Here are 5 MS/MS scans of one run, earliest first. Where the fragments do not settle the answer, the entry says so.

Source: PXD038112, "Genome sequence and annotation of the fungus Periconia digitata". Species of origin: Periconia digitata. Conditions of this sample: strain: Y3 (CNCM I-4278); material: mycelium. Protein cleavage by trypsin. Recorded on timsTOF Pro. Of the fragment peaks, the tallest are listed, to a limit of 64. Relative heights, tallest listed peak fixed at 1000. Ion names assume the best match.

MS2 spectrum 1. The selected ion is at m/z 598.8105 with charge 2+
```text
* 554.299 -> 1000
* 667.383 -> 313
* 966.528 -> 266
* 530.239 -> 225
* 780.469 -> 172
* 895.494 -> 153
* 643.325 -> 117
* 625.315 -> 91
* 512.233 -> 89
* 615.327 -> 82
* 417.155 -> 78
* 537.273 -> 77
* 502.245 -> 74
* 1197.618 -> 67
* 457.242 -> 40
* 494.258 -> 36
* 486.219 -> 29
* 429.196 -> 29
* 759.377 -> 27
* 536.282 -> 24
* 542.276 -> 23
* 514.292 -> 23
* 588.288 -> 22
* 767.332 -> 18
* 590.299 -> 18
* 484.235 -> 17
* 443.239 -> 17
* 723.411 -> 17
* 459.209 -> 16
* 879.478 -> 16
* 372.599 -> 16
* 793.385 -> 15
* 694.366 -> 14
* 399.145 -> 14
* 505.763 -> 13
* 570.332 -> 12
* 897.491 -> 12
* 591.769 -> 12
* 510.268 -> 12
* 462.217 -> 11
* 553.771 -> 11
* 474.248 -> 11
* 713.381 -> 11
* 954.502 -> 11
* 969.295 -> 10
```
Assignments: y5 (457.24), y6 +P (554.30), y7 +L (667.38), y8 +L (780.47), y9 +D (895.49), y10 +A (966.53), b4 (417.16), b5 +L (530.24), b6 +L (643.33), y6-NH3 (537.27), b4-H2O (399.15), b5-H2O (512.23), b6-H2O (625.32), a5 (502.25), a6 (615.33), precursor-NH3++ (590.30), internal-EADL (429.20)
Best match: TEADLLPPGGAR, probability 0.90
PTMs: none; Mass error: -11.1 ppm

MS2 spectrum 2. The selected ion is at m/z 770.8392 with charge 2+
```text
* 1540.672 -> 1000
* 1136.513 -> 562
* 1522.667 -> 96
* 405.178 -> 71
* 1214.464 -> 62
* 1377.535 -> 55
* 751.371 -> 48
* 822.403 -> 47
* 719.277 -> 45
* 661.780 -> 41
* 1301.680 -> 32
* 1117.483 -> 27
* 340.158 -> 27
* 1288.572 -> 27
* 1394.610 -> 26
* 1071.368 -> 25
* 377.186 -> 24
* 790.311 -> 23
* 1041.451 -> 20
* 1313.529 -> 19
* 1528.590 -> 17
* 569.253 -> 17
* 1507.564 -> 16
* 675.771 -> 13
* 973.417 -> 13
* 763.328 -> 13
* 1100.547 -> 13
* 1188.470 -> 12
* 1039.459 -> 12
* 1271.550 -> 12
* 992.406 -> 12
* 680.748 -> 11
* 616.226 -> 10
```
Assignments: y3 +SPH (340.16), y7 (751.37), y8 +A (822.40), y10 +GC(cam) (1039.46), y11 +P (1136.51), b4 (405.18), b7 +PGC(cam) (719.28), b8 +A (790.31), b13 (1288.57), b13-NH3 (1271.55), precursor (1540.67)
Best match: FAGEPGC(cam)ASNPLSPH, probability 0.90
PTMs: carbamidomethylation on C7; Mass error: -8.9 ppm; Termini: one end was not made by the enzyme

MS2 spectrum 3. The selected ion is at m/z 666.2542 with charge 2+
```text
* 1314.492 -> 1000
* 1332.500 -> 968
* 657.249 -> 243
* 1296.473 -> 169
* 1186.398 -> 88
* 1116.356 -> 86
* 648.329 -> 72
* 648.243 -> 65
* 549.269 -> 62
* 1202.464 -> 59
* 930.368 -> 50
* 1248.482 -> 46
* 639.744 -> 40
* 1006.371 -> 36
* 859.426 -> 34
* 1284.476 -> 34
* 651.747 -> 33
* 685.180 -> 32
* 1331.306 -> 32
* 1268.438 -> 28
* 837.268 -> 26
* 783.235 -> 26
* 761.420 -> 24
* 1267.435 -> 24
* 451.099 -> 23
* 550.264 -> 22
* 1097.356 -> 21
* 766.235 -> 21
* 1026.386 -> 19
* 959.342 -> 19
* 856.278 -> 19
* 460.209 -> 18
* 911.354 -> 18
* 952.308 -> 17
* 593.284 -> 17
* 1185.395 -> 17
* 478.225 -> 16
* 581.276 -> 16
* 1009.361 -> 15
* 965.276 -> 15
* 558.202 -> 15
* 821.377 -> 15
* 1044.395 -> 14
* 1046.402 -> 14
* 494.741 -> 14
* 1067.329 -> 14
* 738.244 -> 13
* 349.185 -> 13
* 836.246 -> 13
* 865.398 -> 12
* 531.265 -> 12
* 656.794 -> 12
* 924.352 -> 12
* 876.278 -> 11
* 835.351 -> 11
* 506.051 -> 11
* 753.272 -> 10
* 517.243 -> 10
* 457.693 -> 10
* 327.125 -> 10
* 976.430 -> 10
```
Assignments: y3 +MAK (349.19), y4 +E (478.23), y5 +A (549.27), y6 +V (648.33), y7 +L (761.42), y9 +D(fe)D (1044.40), y11 +SA (1202.46), b7 (783.24), b11 (1185.40), y5-H2O (531.27), y8-NH3 (859.43), y9-H2O (1026.39), precursor-H2O++ (657.25)
Best match: ESADDLVAEMAK + an iron(III) ion in place of three protons (+52.911 Da) (site open), probability 0.75

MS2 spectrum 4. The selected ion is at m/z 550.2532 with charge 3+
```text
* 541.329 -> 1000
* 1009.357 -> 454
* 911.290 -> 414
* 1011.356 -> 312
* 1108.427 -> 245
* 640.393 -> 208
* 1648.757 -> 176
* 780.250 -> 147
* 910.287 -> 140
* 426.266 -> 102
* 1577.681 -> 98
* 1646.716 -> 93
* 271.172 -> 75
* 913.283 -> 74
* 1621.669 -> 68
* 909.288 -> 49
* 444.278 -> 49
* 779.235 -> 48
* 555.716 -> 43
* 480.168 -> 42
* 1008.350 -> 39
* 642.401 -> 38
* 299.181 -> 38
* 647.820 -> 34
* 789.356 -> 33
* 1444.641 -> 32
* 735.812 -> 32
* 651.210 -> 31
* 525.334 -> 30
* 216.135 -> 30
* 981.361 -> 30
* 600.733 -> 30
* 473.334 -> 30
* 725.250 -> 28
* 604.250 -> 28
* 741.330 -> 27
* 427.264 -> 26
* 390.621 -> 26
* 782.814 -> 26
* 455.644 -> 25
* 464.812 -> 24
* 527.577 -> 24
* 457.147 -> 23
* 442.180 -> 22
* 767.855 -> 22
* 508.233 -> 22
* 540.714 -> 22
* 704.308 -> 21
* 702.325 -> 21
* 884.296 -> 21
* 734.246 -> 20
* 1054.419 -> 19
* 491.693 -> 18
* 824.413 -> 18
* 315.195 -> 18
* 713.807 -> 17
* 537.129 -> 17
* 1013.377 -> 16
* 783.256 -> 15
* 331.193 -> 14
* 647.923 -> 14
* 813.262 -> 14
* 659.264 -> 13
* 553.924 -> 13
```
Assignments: y3 +SKP (331.19), y4 +I (444.28), y5 +P (541.33), y5++ (271.17), y6 +V (640.39), y14 (1577.68), y14++ (789.36), b7 (779.24), b8 +M (910.29), b9 +V (1009.36), b10 +V (1108.43), y4-H2O (426.27)
Best match: APGEELEMVVPISKP plus an iron(III) ion in place of three protons (+52.911 Da), site not determined, probability 0.90

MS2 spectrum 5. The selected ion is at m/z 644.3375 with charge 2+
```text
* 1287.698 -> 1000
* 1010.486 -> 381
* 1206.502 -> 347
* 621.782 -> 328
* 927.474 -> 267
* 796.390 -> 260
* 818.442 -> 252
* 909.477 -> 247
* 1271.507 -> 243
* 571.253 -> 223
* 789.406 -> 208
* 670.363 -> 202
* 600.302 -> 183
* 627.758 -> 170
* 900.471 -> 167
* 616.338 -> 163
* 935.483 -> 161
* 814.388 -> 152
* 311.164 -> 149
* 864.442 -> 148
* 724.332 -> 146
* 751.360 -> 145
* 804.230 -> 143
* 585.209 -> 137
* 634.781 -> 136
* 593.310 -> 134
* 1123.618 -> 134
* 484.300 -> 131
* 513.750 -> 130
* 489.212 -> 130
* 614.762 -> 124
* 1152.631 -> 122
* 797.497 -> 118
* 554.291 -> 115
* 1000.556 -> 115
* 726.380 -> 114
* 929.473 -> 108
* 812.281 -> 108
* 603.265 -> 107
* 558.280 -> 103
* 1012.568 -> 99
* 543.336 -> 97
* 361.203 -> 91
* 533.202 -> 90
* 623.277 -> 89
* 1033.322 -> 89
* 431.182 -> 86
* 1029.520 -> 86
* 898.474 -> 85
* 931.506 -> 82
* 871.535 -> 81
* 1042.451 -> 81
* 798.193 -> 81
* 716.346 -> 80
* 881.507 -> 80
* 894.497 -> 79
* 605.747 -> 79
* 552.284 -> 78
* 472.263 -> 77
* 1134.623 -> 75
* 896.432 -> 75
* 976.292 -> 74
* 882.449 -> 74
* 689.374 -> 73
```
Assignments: y3 +TLQ (361.20), y6 +QSI (689.37), y8 +LE (931.51), b7 (814.39), b8 +I (927.47), b7-H2O (796.39), b8-H2O (909.48)
Best match: NELLEQSITLQ, probability 0.50